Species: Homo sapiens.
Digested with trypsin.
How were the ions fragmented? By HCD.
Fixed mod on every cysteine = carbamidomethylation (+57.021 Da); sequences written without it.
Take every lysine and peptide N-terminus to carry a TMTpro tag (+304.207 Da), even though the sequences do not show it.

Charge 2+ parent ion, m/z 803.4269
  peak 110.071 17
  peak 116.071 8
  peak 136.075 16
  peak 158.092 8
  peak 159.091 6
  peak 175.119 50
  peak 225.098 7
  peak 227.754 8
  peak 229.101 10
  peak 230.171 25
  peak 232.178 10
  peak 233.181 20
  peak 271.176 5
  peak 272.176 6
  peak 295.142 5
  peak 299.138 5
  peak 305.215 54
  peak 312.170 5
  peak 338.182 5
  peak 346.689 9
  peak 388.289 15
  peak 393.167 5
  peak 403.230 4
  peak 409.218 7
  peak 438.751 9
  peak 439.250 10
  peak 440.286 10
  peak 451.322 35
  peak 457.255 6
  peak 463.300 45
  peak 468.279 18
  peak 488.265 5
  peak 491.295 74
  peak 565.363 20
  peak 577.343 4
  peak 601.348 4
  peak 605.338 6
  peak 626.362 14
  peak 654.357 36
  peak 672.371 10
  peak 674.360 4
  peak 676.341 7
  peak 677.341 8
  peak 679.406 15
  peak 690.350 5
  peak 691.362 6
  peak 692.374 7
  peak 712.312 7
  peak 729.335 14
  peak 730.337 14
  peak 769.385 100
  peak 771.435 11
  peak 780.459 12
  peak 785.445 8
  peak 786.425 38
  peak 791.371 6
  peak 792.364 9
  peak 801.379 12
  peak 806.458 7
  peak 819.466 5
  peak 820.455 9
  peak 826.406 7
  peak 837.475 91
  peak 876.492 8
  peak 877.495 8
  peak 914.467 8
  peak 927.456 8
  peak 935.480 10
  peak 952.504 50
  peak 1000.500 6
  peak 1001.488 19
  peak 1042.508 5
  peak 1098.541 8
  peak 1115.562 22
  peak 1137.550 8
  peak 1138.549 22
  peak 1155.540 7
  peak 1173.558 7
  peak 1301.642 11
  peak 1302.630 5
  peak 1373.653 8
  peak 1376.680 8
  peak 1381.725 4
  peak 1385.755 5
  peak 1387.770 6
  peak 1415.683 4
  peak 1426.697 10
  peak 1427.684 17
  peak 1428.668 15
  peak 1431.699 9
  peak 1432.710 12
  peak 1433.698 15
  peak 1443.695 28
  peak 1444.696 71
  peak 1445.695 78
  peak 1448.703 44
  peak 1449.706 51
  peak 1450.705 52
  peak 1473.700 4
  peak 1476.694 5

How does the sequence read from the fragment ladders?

For precursor m/z 803.4269 and charge 2+: neutral mass 1604.839 Da.

In the y series, reading runs from the C-terminus and begins at water plus a proton (19.018):
y1 451.322: +432.304 = K(+304.21)
y2 565.363: +114.041 = N
y3 679.406: +114.043 = N
y4 780.459: +101.053 = T
y5 837.475: +57.016 = G
y6 952.504: +115.029 = perhaps D
y7 1115.562: +163.058 = Y
Mass difference, last y ion to MH+: 490.28 = W with the terminal +304.21

b ions, from the N-terminus, starting at a proton (1.007):
b1 491.295: +490.288 = W with the terminal +304.21
b2 654.357: +163.062 = Y
b3 769.385: +115.028 = perhaps D
b4 826.406: +57.021 = G
b5 927.456: +101.050 = T
b7 1155.540: +228.084 = tentatively M + P, or N + N, order unknown
From the last b ion to the whole peptide (MH+ - H2O): 432.30 = K(+304.21)

Putting the steps together: WY<115.028>GTNNK. This is not a full sequence.

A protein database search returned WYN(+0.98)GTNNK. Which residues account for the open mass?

- N(+0.98): calculated 115.027, observed 115.028
Whole peptide: calculated 1604.844 Da, measured 1604.839.

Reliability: 0.99
Annotation:
136.075: immonium Y
159.091: immonium W
305.215: intact tag
451.322: y1
463.300: a1
491.295: b1
565.363: y2
626.362: a2
654.357: b2
679.406: y3
769.385: b3
780.459: y4
819.466: y5-H2O
820.455: y5-NH3
826.406: b4
837.475: y5
927.456: b5
935.480: y6-NH3
952.504: y6
1098.541: y7-NH3
1115.562: y7
1155.540: b7